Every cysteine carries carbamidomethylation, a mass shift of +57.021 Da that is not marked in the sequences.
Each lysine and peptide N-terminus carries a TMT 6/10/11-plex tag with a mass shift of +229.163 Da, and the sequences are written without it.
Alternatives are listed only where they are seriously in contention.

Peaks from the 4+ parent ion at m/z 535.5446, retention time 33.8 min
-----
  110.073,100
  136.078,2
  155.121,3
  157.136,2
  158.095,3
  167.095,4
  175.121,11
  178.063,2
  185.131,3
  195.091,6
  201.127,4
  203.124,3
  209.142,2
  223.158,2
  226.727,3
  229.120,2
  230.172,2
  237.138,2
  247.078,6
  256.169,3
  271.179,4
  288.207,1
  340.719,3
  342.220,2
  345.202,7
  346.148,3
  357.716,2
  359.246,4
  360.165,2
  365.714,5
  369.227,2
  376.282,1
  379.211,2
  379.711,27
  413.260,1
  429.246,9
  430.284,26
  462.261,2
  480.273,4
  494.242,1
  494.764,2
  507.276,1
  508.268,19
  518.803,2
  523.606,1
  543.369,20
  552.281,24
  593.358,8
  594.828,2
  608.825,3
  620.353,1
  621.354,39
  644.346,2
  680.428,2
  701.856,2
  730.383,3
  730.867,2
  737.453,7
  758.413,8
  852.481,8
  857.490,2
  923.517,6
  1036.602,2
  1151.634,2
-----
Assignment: DYIHVMDLADGHIAALR
Chance of being right: 99%
Not ruled out: none found
Mods: only the fixed ones
Error: +16.2 ppm
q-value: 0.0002
Order taken from the database: none
Identified fragments: imm. H = 110.07; imm. Y = 136.08; internal LA-CO = 157.14; y_1-NH3 = 158.10; internal GH-CO = 167.10; y_1 = 175.12; internal LA = 185.13; internal GH = 195.09; internal DL-CO = 201.13; internal HV-CO = 209.14; internal DL = 229.12; cleaved tag = 230.17; internal HV = 237.14; internal MD = 247.08; internal IAA = 256.17; y_2-NH3 = 271.18; y_2 = 288.21; y_6 2+ = 340.72; y_3-NH3 = 342.22; b_1 = 345.20; internal VMD = 346.15; y_3 = 359.25; internal MDL = 360.17; y_7 2+ = 369.23; internal GHIA = 379.21; b_4 2+ = 379.71; y_4-NH3 = 413.26; b_5 2+ = 429.25; y_4 = 430.28; y_9 2+ = 462.26; a_2 = 480.27; b_6 2+ = 494.76; b_2 = 508.27; y_10 2+ = 518.80; y_5 = 543.37; b_7 2+ = 552.28; a_3 = 593.36; b_8 2+ = 608.83; b_3 = 621.35; b_9 2+ = 644.35; y_6 = 680.43; b_10 2+ = 701.86; y_7 = 737.45; b_4 = 758.41; y_8 = 852.48; b_5 = 857.49; y_9 = 923.52; y_10 = 1036.60; y_11 = 1151.63

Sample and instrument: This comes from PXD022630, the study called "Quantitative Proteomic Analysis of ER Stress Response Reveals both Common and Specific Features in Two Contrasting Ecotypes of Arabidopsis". Material from Arabidopsis thaliana was analysed. Sample details: material: whole seedlings. Protease: trypsin. Mass spectrometer Q Exactive, fragmentation HCD.